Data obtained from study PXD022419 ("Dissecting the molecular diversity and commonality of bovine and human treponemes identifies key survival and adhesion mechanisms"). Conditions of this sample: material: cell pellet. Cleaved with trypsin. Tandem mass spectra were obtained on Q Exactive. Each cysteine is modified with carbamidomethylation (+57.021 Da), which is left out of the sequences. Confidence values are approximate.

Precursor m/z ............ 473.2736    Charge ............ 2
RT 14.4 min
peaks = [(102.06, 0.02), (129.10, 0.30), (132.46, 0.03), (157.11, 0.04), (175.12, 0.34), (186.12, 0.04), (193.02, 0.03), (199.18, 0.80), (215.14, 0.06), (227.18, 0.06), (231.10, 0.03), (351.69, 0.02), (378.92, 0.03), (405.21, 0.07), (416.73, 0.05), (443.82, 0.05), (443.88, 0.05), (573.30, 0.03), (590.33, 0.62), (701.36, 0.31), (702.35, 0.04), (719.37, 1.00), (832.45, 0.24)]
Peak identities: 102.06 immonium E | 157.11 y1-H2O | 175.12 y1 | 186.12 internal-GK | 199.18 a2 | 227.18 b2 | 405.21 y3 | 416.73 y7++ | 573.30 y5-NH3 | 590.33 y5 | 701.36 y6-H2O | 719.37 y6 | 832.45 y7
Proposed peptide: IIEGKTER
Conf.: secure
Also possible: none in contention
Modified residues: none; Calculated mass: 944.5291 Da; Precursor mass error: +3.8 ppm; Explained intensity: 85%; Bonds covered: 5 of 7; Measured neutral mass: 944.533 Da